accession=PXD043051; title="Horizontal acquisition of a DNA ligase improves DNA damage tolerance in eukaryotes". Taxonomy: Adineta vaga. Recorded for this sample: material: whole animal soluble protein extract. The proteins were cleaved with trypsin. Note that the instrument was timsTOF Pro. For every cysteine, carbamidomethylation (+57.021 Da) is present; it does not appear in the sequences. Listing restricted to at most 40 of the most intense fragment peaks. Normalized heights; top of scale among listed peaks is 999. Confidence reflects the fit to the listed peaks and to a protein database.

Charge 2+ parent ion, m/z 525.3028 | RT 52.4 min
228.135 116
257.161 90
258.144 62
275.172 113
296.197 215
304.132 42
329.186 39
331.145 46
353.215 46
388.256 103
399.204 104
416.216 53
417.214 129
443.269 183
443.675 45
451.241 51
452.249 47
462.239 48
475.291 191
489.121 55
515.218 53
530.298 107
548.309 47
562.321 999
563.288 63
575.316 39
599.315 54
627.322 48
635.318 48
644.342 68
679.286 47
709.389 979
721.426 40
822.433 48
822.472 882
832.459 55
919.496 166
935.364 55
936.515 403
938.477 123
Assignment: LNLFSSIQK
Assignment confidence: toss-up, 50%
Also possible: LNIFSSIQK - toss-up, 50%
Observed mass: 1048.591 Da
What each peak is (first sequence): 228.14 b2, 257.16 y2-H2O, 258.14 y2-NH3, 275.17 y2, 388.26 y3, 416.22 internal-SSIQ, 462.24 internal-NLFS, 475.29 y4, 562.32 y5, 575.32 b5, 644.34 b6-H2O, 709.39 y6, 822.47 y7, 919.50 y8-NH3, 936.52 y8